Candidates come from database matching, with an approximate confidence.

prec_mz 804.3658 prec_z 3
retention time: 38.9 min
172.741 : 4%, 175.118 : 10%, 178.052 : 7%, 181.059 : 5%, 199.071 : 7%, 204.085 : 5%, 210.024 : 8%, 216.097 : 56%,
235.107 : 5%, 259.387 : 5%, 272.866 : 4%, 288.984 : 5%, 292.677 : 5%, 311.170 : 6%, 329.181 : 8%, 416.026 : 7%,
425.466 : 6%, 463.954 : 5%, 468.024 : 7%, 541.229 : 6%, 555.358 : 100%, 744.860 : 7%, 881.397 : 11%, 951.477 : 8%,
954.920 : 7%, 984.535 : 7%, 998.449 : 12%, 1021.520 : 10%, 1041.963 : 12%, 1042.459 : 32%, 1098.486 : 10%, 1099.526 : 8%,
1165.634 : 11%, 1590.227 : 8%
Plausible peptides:
- SQLSSFSWDNC(cam)DEGKDPAVIR (high)
Chemical formula: C102H155N29O37S; Calculated monoisotopic mass: 2410.0859 Da; Intensity explained: 61%; Backbone bonds with an ion: 8 of 20; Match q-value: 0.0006; Source protein: Ganglioside GM2 activator (GM2A, P17900); Species: Homo sapiens; Measured neutral mass: 2410.076 Da; Residues the ladder does not order: S1-Q2, S7-D12, E13-D16, P17-I20
Fragment ions: y1 (175.12); b2-NH3 (199.07); b2 (216.10); internal SF (235.11); b3-H2O (311.17); b3 (329.18); y5 (555.36); y15++ (881.40); y16++ (954.92); y9 (984.54); y17++ (998.45); y18++ (1041.96); y19++ (1098.49)

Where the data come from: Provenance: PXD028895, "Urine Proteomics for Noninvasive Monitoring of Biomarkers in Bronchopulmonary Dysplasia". The biological source of the sample is Homo sapiens. Sample conditions: material: urine; time: within 72 hours of birth; extract: MStern Blotting tryptic digest. The peptides come from proteins digested with trypsin. Note that the data were acquired on Q Exactive with HCD fragmentation.